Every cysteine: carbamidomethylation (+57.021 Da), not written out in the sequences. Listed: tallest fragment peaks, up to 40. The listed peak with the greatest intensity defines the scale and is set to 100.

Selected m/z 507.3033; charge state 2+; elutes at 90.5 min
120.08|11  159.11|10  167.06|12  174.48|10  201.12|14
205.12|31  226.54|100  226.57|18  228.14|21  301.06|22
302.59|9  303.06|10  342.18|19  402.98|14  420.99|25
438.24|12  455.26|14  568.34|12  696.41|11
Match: LNNLLQLSV 0.99
Modified residues: none; Elemental formula: C45H80N12O14; Monoisotopic mass: 1012.5917 Da; Share of listed intensity explained: 32%; Backbone bonds with an ion: 6 of 8; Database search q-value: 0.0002; Protein: ATP synthase subunit 5, mitochondrial (FOMPIDRAFT_71519, S8E511); Residues: 202-210; Observed mass: 1012.592 Da
Assignments:
ion	m/z
y2	205.12
b2	228.14
b3	342.18
b4-NH3	438.24
b4	455.26
b5	568.34
b6	696.41

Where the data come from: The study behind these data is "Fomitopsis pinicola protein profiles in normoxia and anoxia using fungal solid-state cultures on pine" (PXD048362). Taxonomy: Fomitopsis pinicola. The digestion used trypsin. MS/MS acquired on Orbitrap Exploris 480.